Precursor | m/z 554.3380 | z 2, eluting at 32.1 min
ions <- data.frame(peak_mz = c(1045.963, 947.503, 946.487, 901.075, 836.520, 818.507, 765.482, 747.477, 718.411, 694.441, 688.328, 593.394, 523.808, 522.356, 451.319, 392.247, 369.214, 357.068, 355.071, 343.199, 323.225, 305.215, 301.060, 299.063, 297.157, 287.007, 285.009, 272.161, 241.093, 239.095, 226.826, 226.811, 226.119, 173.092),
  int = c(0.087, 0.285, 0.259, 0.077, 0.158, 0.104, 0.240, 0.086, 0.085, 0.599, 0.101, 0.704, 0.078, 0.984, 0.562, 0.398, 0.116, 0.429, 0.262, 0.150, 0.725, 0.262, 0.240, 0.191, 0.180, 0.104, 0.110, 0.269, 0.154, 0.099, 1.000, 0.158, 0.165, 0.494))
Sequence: TAVAATAAK(tmtpro)
Confidence: 0.99
Next best: none
Modified residues: a TMTpro tag on K9
Formula: C42[13C]7H87N11[15N]2O15
Error: -0.5 ppm
Intensity explained: 47%
Bonds covered: 7 of 8
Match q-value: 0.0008
Organism: Bdellovibrio bacteriovorus
Measured neutral mass: 1106.661 Da
Order taken from the database: T1-A2
Labelled peaks: 451.319 (y1) | 522.356 (y2) | 593.394 (y3) | 694.441 (y4) | 765.482 (y5) | 836.520 (y6) | 173.092 (b2) | 272.161 (b3) | 343.199 (b4) | 747.477 (y5-H2O) | 818.507 (y6-H2O) | 305.215 (intact tag)

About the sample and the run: Proteins were cut into peptides with trypsin. Spectra from Orbitrap Fusion Lumos.